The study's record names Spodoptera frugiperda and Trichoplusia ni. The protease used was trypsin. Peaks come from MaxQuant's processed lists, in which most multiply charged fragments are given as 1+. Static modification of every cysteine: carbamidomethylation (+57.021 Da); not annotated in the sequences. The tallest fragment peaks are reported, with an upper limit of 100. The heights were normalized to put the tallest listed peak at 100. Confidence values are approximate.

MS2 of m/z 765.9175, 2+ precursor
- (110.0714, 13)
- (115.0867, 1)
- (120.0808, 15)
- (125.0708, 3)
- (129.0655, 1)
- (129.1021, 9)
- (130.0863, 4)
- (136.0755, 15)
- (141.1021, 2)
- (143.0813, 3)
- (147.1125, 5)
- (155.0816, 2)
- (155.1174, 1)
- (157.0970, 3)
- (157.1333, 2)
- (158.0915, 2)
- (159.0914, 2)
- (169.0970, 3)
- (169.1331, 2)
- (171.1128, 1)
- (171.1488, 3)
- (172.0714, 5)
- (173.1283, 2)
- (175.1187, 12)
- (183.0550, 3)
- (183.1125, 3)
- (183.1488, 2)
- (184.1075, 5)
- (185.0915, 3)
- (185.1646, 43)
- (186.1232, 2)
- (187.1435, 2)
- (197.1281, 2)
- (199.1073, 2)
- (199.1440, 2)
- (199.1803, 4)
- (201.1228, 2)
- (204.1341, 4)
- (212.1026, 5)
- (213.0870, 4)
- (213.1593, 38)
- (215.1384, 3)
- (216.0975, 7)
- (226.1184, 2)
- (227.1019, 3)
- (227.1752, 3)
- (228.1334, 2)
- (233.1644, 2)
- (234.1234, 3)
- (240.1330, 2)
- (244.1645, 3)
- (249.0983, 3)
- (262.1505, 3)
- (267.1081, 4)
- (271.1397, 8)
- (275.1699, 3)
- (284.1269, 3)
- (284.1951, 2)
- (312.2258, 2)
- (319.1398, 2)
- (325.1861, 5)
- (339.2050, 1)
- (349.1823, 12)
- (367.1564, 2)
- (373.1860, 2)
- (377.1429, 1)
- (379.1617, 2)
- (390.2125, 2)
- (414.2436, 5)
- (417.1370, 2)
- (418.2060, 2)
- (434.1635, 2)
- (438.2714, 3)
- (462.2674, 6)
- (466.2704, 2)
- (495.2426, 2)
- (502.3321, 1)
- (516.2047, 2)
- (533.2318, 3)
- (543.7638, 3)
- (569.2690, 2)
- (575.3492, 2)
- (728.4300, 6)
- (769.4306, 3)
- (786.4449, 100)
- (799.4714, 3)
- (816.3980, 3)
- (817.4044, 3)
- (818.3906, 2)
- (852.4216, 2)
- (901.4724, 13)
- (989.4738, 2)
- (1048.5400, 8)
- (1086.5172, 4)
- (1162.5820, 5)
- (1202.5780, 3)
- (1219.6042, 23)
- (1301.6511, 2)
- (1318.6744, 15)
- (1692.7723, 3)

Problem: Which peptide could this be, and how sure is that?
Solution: IVVGNFDPNLISSR (prob. 99%)

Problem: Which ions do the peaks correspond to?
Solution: 120.0808 Imm-F, 129.1021 int(VG-CO), 157.0970 int(VG), 158.0915 y1-NH3, 171.1488 int(VV-CO), 172.0714 int(GN), 173.1283 int(IS-CO), 175.1187 y1, 183.1125 int(IS-H2O), 184.1075 int(PN-CO), 185.0915 int(DP-CO), 185.1646 a2, 199.1440 int(VV), 199.1803 int(LI-CO), 201.1228 int(IS), 212.1026 int(PN), 213.0870 int(DP), 213.1593 b2, 227.1752 int(LI), 228.1334 int(NL), 262.1505 y2, 271.1397 int(VGN), 312.2258 b3, 319.1398 int(GNF), 325.1861 int(PNL), 349.1823 y3, 377.1429 int(NFD), 418.2060 int(VGNF), 434.1635 int(GNFD), 438.2714 int(PNLI), 462.2674 y4, 575.3492 y5, 786.4449 y7, 901.4724 y8, 1048.5400 y9, 1162.5820 y10, 1202.5780 y11-NH3, 1219.6042 y11, 1301.6511 y12-NH3, 1318.6744 y12

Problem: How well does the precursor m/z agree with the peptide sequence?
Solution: Using the theoretical m/z of 765.9174, one obtains an error of +0.2 ppm.

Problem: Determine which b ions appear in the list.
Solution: b2 and b3.

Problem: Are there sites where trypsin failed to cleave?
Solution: No missed cleavages.